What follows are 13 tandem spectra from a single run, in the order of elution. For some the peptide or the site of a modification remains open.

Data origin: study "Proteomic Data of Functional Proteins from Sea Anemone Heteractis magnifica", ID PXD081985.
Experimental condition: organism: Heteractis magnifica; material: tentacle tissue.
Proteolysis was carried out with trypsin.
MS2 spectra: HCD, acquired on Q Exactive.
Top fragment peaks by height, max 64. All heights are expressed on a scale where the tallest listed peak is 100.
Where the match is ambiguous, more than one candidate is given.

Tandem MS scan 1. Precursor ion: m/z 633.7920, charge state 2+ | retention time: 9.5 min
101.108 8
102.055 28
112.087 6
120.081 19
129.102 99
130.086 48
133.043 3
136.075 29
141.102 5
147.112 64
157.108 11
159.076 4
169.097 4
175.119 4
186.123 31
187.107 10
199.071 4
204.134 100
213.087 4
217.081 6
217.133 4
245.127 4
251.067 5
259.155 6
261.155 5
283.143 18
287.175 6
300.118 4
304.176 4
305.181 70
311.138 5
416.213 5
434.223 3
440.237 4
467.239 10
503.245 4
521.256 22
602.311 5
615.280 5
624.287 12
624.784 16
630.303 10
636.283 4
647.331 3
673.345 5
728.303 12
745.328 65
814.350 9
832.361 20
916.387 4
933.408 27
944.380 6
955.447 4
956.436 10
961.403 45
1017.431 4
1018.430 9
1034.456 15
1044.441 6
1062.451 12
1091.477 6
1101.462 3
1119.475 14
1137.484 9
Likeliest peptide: RFYYDSETGK picked at isotope +1
Match confidence: 0.90
Formula: C57H80N14O19 | Share of listed intensity explained: 88% | Bond coverage: 8 of 9 | Measured neutral mass: 1265.569 Da (M+1 peak)
Fragment annotation:
ion	m/z
imm K	101.108
imm E	102.055
imm R-NH3	112.087
imm F	120.081
y1-H2O+	129.102
y1-NH3+	130.086
imm Y	136.075
y1+	147.112
int. TG	159.076
y2-H2O+	186.123
y2-NH3+	187.107
int. SE-H2O	199.071
y2+	204.134
int. SE	217.081
int. FY-CO	283.143
y3-H2O+	287.175
b2+	304.176
y3+	305.181
int. FY	311.138
y4-H2O+	416.213
y4+	434.223
b3+	467.239
y5-H2O+	503.245
y5+	521.256
a4+	602.311
parent-H2O++	624.287
parent-NH3++	624.784
b4+	630.303
y6+	636.283
b5-NH3+	728.303
b5+	745.328
b6-H2O+	814.350
b6+	832.361
a7+	933.408
b7-NH3+	944.380
b7+	961.403
a8+	1034.456
b8-H2O+	1044.441
b8+	1062.451
a9+	1091.477
b9-H2O+	1101.462
b9+	1119.475

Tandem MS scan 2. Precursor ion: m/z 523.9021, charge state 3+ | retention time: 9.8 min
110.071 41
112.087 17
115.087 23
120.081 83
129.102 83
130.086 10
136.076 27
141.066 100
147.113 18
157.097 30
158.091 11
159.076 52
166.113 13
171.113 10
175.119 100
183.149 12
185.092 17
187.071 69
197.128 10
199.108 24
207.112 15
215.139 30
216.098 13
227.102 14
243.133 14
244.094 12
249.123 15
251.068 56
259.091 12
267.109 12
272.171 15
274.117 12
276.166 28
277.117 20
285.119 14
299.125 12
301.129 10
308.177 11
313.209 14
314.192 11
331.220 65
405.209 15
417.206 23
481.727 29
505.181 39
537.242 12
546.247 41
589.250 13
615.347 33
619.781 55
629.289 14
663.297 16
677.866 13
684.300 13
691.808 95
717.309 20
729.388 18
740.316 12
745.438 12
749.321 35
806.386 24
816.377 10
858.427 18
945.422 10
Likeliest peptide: ADGSFEEVQC[+57.0215]DRR picked at isotope +1
Match confidence: 0.90
Formula: C62H97N21O25S | Share of listed intensity explained: 51% | Bond coverage: 9 of 12 | Measured neutral mass: 1568.684 Da (M+1 peak)
Fragment annotation:
ion	m/z
imm R-NH3	112.087
imm F	120.081
y1-NH3+	158.091
a2+	159.076
y2++	166.113
y1+	175.119
b2+	187.071
a3+	216.098
b3+	244.094
int. FE-CO	249.123
int. EE	259.091
int. FE	277.117
y2-H2O+	313.209
y2-NH3+	314.192
y2+	331.220
y6++	417.206
y7++	481.727
y8-H2O++	537.242
y8++	546.247
y4-NH3+	589.250
y9++	619.781
y10++	663.297
y11++	691.808
y5-NH3+	717.309
y12-H2O++	740.316
y12++	749.321
y6-NH3+	816.377
y7-NH3+	945.422

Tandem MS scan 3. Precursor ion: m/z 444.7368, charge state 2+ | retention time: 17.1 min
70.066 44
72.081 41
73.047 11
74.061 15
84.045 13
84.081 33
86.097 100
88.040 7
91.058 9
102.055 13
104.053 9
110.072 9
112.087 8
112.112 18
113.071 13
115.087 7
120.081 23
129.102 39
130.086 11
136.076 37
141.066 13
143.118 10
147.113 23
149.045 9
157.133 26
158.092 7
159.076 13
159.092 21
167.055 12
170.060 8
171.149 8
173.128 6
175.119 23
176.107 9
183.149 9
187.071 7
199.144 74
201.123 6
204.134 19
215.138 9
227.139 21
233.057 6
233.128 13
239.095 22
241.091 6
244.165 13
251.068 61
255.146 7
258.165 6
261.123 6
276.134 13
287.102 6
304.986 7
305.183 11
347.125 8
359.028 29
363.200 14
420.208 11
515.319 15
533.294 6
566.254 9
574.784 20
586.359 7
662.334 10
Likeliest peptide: [+26.0157]-SLEISEGK
Match confidence: 0.70
Measured neutral mass: 887.459 Da
Fragment annotation:
ion	m/z
imm E-H2O	84.045
imm K-NH3	84.081
imm L/I	86.097
imm E	102.055
y1-H2O+	129.102
y1-NH3+	130.086
y1+	147.113
a2+	199.144
y2+	204.134
b2+	227.139
y4+	420.208
y5+	533.294
y6+	662.334

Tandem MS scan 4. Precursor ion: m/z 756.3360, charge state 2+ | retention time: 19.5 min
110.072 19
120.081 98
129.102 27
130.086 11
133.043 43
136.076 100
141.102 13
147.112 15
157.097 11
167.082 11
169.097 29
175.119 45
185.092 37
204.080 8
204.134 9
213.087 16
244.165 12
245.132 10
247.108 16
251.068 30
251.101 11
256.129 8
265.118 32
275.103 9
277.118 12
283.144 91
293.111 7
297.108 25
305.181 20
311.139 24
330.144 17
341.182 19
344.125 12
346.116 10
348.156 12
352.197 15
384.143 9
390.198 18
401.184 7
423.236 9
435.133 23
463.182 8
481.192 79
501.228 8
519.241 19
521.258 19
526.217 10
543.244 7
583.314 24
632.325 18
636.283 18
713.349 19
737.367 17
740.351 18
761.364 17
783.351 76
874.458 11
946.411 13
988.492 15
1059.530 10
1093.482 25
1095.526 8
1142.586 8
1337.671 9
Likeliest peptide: unidentified
Measured neutral mass: 1510.657 Da

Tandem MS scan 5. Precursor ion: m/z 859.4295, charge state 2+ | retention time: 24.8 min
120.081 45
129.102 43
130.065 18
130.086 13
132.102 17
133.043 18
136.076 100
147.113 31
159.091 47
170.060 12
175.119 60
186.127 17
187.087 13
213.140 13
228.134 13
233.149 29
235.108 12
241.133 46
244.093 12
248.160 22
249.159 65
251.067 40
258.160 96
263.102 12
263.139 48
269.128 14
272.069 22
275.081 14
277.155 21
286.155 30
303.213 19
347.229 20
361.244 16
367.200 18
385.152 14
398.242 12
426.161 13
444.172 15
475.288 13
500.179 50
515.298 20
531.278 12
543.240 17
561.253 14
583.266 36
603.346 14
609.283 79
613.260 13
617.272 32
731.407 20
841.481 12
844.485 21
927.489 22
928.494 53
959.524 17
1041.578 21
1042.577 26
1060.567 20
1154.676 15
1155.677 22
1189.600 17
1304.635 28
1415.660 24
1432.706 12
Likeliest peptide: none found
Measured neutral mass: 1716.844 Da

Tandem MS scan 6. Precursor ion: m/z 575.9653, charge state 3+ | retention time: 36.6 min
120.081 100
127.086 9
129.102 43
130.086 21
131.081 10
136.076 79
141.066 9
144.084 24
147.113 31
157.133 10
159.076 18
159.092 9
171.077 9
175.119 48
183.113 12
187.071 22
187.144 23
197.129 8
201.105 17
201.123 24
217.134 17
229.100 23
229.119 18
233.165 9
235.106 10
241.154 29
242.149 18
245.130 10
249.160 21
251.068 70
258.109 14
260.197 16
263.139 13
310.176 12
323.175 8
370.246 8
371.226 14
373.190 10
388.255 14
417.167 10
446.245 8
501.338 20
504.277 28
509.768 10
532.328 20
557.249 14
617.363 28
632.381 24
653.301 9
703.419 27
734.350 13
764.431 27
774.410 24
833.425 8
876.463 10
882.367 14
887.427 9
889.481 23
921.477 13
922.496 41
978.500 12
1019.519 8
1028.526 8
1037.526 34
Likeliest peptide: M[+15.9949]KGIMTSAGEAMLQIK picked at isotope +1
Match confidence: 0.85
Alternative assignments: MKGIM[+15.9949]TSAGEAMLQIK picked at isotope +1 [0.15]
The site of the modification is ambiguous.
Formula: C72H129N19O23S3 | Share of listed intensity explained: 19% | Bond coverage: 8 of 15 | Measured neutral mass: 1724.874 Da (M+1 peak)
Fragment annotation under the best match:
ion	m/z
y1-H2O+	129.102
y1-NH3+	130.086
y1+	147.113
y2+	260.197
y3-H2O+	370.246
y3-NH3+	371.226
y3+	388.255
b4+	446.245
y4+	501.338
y5+	632.381
y6+	703.419
y8+	889.481

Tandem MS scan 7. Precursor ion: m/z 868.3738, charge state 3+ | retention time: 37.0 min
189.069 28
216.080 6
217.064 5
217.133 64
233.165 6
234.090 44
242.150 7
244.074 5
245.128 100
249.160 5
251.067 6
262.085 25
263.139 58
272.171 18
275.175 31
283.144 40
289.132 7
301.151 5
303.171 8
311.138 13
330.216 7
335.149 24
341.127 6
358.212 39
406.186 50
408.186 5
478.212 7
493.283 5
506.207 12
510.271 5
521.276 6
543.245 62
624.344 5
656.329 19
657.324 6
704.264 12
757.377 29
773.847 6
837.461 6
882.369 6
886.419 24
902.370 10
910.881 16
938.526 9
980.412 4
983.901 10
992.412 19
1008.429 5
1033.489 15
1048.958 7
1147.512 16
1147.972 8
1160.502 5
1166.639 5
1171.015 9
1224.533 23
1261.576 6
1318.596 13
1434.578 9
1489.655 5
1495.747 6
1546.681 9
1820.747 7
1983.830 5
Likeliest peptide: C[+57.0215]TPFIYGGC[+57.0215]GGNGNNFETLHAC[+57.0215]R picked at isotope +1
Match confidence: 0.99
Formula: C109H160N34O35S3 | Share of listed intensity explained: 63% | Bond coverage: 16 of 22 | Measured neutral mass: 2602.100 Da (M+1 peak)
Fragment annotation:
ion	m/z
int. PF-CO	217.133
a2+	234.090
b2-H2O+	244.074
int. PF	245.128
b2+	262.085
y2+	335.149
b3-H2O+	341.127
int. PFI	358.212
y3+	406.186
a4+	478.212
b4+	506.207
int. PFIY	521.276
y4+	543.245
y5+	656.329
y6+	757.377
y14++	773.847
y16++	882.369
y7+	886.419
y17-NH3++	902.370
y17++	910.881
y18-NH3++	983.901
y18++	992.412
y8+	1033.489
y19++	1048.958
y21++	1171.015
y10+	1261.576
y11+	1318.596
y13+	1489.655
y14+	1546.681
y17+	1820.747
y18+	1983.830

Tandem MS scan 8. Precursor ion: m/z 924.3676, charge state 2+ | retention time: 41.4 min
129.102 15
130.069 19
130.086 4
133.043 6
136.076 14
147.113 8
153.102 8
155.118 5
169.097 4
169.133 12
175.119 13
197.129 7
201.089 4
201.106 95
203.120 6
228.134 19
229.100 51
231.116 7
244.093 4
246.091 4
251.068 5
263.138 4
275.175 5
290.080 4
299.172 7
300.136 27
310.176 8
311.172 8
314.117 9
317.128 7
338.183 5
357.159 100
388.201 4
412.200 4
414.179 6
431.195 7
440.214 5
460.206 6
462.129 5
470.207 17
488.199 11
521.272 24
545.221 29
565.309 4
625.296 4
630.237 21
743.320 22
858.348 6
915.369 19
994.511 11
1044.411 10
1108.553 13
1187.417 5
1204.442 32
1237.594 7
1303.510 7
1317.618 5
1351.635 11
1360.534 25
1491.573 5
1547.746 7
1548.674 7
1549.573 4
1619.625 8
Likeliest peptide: [+26.0157]-AMAGMGVC[+57.0215]EGDLC[+57.0215]C[+57.0215]YK
Match confidence: 0.85
Share of listed intensity explained: 68% | Bond coverage: 14 of 15 | Measured neutral mass: 1846.721 Da
Fragment annotation:
ion	m/z
y1-H2O+	129.102
y1-NH3+	130.086
imm C(cam)	133.043
imm Y	136.076
y1+	147.113
a2+	201.106
b2+	229.100
int. GMG	246.091
int. C[+57.0215]E	290.080
b3+	300.136
y2+	310.176
int. GVC[+57.0215]	317.128
b4+	357.159
a5+	460.206
int. C[+57.0215]EGD	462.129
y3+	470.207
b5+	488.199
b6+	545.221
y4+	630.237
y5+	743.320
y6+	858.348
y7+	915.369
y8+	1044.411
y9-NH3+	1187.417
y9+	1204.442
y10+	1303.510
y11+	1360.534
y12+	1491.573
y14+	1619.625

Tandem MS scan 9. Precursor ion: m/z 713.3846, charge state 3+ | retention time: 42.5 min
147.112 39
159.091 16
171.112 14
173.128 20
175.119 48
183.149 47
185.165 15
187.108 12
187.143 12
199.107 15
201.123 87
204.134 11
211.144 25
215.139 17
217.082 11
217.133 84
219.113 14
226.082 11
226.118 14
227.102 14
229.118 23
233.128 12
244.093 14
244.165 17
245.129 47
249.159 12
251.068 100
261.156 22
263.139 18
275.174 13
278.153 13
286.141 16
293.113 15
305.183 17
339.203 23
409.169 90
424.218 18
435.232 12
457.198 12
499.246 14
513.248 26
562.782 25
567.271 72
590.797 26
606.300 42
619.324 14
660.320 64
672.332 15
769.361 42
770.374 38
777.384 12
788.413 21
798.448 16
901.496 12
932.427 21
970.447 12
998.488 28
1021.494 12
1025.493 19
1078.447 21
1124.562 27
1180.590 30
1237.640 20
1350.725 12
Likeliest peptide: unidentified
Measured neutral mass: 2137.132 Da

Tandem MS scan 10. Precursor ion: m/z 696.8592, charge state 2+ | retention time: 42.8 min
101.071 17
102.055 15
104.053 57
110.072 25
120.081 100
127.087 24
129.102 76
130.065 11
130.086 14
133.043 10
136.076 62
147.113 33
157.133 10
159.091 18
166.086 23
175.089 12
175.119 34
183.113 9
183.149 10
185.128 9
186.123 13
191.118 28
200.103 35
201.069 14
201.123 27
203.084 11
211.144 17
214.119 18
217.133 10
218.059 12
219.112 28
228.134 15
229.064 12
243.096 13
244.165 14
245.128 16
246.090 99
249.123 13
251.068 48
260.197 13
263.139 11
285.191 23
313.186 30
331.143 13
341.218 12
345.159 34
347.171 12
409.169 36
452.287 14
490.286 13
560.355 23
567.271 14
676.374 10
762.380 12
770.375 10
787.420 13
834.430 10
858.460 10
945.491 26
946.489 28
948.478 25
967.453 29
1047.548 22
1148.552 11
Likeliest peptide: MNVVNSAWTELK picked at isotope +1
Match confidence: 0.99
Formula: C61H98N16O19S | Share of listed intensity explained: 32% | Bond coverage: 7 of 11 | Measured neutral mass: 1391.704 Da (M+1 peak)
Fragment annotation:
ion	m/z
imm E	102.055
imm M	104.053
y1-H2O+	129.102
y1-NH3+	130.086
y1+	147.113
imm W	159.091
b2-NH3+	229.064
b2+	246.090
y2+	260.197
int. NVV	313.186
b3+	345.159
y4+	490.286
y7+	834.430
y8+	948.478
y9+	1047.548

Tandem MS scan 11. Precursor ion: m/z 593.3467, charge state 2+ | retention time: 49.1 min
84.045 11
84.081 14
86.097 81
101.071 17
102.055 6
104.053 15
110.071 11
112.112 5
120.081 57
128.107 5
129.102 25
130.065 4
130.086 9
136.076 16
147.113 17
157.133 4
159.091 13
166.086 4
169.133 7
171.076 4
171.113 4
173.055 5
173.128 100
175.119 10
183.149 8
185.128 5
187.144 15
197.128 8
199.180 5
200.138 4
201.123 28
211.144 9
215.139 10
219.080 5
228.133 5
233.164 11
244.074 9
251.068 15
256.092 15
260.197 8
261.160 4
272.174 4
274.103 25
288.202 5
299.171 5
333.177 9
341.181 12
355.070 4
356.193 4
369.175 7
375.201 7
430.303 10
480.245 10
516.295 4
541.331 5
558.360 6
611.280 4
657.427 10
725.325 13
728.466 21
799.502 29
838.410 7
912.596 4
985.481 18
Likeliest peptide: GDTLAAVQGLLK
Match confidence: 0.99
Formula: C52H92N14O17 | Share of listed intensity explained: 39% | Bond coverage: 9 of 11 | Measured neutral mass: 1184.679 Da
Fragment annotation:
ion	m/z
imm Q-NH3	84.045
imm K-NH3	84.081
imm L/I	86.097
imm Q	101.071
y1-H2O+	129.102
y1-NH3+	130.086
y1+	147.113
b2+	173.055
b3-H2O+	256.092
y2+	260.197
b3+	274.103
int. AVQ	299.171
int. AVQG	356.193
b4-H2O+	369.175
y4+	430.303
y5-NH3+	541.331
y5+	558.360
y6+	657.427
y7+	728.466
y8+	799.502

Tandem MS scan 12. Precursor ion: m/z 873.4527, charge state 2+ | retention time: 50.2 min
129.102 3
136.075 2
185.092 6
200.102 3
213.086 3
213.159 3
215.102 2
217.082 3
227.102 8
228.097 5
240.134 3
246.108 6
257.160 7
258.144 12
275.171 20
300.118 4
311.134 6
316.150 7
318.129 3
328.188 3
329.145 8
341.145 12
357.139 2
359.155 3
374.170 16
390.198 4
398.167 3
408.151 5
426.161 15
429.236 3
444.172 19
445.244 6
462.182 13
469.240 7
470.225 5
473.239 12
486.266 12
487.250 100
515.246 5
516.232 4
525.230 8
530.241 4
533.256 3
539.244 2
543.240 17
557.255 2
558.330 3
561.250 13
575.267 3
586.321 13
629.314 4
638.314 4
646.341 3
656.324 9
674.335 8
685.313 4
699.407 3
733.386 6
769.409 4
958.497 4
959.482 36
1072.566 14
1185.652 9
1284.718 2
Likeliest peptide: SGTTDVILPEFVPN[+0.9840]QK
Match confidence: 0.99
Formula: C78H124N18O27 | Share of listed intensity explained: 80% | Bond coverage: 10 of 15 | Measured neutral mass: 1744.891 Da
Fragment annotation:
ion	m/z
y1-H2O+	129.102
int. PN[+0.9840]-CO	185.092
int. PN[+0.9840]	213.086
int. VI	213.159
int. DV	215.102
int. TD	217.082
int. PE	227.102
b3-H2O+	228.097
b3+	246.108
y2-H2O+	257.160
y2-NH3+	258.144
y2+	275.171
int. TTD-H2O	300.118
int. TDV	316.150
int. TTD	318.129
int. DVI	328.188
b4-H2O+	329.145
int. PN[+0.9840]Q	341.145
int. PEF	374.170
y3+	390.198
int. TDVI	429.236
b5-H2O+	444.172
b5+	462.182
y4-H2O+	469.240
y4-NH3+	470.225
int. PEFV	473.239
y4+	487.250
a6+	533.256
b6-H2O+	543.240
b6+	561.250
y5+	586.321
a7+	646.341
b7-H2O+	656.324
b7+	674.335
int. PEFVPN[+0.9840]	685.313
y6+	733.386
b8-H2O+	769.409
y8+	959.482
y9+	1072.566
y10+	1185.652
y11+	1284.718

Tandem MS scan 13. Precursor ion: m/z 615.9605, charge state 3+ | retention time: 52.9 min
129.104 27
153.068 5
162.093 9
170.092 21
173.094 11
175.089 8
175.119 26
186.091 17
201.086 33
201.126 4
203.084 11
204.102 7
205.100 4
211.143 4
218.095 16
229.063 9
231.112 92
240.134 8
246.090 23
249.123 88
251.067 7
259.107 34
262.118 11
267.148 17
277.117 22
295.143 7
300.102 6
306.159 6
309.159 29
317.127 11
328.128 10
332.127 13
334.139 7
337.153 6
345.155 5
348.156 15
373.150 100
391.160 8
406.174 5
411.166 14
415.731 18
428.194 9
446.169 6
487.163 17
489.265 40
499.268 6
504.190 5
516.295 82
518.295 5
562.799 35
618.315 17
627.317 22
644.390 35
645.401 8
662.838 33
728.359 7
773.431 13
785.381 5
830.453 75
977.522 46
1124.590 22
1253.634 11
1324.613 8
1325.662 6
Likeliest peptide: no confident match
Measured neutral mass: 1844.860 Da